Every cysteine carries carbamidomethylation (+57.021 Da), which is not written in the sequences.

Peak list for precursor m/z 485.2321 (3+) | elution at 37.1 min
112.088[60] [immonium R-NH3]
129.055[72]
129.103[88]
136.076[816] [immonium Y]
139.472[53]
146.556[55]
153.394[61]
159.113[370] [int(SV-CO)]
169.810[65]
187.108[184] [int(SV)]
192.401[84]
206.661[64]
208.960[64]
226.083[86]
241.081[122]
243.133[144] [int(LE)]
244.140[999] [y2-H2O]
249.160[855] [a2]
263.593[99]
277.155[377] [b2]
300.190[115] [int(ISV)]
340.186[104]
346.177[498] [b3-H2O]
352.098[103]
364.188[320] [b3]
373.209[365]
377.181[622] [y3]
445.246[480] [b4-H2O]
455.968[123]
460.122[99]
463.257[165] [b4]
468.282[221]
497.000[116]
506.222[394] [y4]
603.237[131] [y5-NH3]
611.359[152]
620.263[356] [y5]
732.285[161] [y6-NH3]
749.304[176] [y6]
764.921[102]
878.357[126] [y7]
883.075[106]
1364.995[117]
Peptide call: YISVLEENEDSR, 99%
Calculated monoisotopic mass: 1452.6733 Da | Mass error: +0.8 ppm | Share of listed intensity explained: 74% | From protein: Glycine N-acyltransferase-like protein 1 (GLYATL1, Q969I3) | Residues: 263-274 | Protein's organism: Homo sapiens | Precursor neutral mass: 1452.674 Da

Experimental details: Material from Homo sapiens was analysed. For these spectra the fragmentation method was HCD.